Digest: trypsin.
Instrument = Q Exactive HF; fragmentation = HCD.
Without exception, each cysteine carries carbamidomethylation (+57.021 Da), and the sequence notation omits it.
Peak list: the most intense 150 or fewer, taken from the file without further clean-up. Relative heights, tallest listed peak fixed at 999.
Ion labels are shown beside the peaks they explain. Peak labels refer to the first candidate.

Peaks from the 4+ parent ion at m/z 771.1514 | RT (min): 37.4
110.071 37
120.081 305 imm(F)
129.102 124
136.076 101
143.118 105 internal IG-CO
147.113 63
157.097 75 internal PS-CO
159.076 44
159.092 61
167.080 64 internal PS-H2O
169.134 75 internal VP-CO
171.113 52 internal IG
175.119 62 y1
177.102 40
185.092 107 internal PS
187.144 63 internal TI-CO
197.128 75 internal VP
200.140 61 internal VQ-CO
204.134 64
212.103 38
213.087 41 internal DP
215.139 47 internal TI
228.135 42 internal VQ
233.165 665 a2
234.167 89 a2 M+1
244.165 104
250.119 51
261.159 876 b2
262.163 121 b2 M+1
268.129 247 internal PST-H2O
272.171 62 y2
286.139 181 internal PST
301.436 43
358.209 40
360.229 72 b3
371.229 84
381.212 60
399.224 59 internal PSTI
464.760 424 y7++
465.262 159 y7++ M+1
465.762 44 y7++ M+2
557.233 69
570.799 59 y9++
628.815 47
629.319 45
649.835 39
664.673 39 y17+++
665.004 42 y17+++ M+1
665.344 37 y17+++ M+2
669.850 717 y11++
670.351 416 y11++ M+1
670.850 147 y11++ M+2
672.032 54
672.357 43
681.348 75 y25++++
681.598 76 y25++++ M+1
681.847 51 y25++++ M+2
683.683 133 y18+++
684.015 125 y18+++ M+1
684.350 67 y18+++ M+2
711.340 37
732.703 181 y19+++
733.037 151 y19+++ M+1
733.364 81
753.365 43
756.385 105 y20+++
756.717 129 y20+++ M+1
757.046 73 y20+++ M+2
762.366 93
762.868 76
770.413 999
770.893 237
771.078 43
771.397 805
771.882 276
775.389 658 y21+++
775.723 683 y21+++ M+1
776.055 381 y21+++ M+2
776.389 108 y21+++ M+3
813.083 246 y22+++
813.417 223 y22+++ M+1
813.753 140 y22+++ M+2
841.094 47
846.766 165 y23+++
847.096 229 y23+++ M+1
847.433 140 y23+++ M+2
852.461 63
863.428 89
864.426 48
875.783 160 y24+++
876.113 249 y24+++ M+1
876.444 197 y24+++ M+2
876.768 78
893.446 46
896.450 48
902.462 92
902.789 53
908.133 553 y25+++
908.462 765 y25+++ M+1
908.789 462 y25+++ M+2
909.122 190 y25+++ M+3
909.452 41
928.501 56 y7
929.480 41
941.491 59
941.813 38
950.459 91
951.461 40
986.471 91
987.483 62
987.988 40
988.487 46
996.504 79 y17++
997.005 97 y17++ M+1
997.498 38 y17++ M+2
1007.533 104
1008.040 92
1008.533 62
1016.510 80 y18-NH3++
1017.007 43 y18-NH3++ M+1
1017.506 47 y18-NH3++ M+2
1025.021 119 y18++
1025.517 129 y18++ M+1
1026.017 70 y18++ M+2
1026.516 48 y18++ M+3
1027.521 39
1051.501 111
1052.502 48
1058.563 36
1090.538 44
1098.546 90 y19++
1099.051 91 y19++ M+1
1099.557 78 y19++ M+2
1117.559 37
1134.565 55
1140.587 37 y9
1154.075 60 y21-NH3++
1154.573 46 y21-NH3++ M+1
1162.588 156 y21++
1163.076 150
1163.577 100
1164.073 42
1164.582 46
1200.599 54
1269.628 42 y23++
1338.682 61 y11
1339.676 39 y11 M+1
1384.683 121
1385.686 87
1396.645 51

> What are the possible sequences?
LFVPSTIGAFGPTSPRDPTPDLCVQRPR [confident, 99%]